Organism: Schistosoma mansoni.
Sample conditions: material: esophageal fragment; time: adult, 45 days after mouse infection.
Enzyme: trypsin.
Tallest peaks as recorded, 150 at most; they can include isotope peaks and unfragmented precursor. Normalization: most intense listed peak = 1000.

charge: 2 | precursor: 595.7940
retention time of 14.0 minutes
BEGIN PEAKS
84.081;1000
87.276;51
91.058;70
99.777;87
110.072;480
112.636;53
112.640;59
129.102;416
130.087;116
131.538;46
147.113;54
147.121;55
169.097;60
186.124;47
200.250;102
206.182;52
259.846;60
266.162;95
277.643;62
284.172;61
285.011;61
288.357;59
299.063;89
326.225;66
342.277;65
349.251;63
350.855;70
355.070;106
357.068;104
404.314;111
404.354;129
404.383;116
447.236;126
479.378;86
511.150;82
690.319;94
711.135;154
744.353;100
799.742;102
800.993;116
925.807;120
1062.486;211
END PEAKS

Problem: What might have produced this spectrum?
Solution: KGTVDQDYHK - 99%

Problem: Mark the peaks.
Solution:
imm K-NH3: 84.081
imm H: 110.072
y1-H2O: 129.102
y1-NH3: 130.087
y1: 147.113
b2-NH3: 169.097
b2: 186.124
y2-H2O: 266.162
y2: 284.172
y3: 447.236
y5: 690.319
b7: 744.353
y9: 1062.486